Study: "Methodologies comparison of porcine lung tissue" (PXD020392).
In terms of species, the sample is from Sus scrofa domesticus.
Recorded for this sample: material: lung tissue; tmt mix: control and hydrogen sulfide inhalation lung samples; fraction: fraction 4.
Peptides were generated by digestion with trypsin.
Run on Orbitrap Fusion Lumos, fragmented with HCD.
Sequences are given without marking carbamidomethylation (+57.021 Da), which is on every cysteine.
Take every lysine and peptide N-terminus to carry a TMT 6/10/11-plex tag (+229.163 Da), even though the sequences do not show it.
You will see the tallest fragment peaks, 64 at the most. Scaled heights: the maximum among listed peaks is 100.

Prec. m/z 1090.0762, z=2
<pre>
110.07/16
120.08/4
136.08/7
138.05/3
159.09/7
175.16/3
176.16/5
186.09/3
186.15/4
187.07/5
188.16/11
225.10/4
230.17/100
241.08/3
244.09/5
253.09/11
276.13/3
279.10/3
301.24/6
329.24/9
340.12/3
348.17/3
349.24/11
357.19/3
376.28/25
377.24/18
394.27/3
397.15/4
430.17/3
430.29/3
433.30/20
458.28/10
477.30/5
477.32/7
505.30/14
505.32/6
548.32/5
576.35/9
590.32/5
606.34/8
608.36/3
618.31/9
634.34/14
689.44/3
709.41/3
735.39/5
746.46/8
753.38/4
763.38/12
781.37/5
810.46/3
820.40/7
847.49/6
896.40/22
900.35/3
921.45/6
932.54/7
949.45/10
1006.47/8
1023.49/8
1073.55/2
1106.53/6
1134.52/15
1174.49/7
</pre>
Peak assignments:
376.28 → y1 +K
505.32 → y2 +E
576.35 → y3 +A
689.44 → y4 +L
746.46 → y5 +G
932.54 → y6 +W
377.24 → b1 +F
505.30 → b2 +Q
634.34 → b3 +E
763.38 → b4 +E
820.40 → b5 +G
949.45 → b6 +E
1006.47 → b7 +G
1134.52 → b8 +Q
349.24 → a1
477.30 → a2
606.34 → a3
735.39 → a4
921.45 → a6
1106.53 → a8
244.09 → int GEG
357.19 → int IWG
120.08 → F immonium
159.09 → W immonium
230.17 → intact tag
Putative peptide: FQEEGEGQIWGLAEK
Conf.: 99%
Formula: C93[13C]8H153N21[15N]2O30 | Intensity explained: 57% | Bond coverage: 14 of 14
Further peaks fit a co-eluting peptide: VECYDYDNDGSHDLIGTFQTTMTK (3+, m/z 1090.18): b2 458.28, y2 477.32, y3 608.36, b3 618.31, y4 709.41, b4 781.37, y5 810.46, b5 896.40, b7 1174.49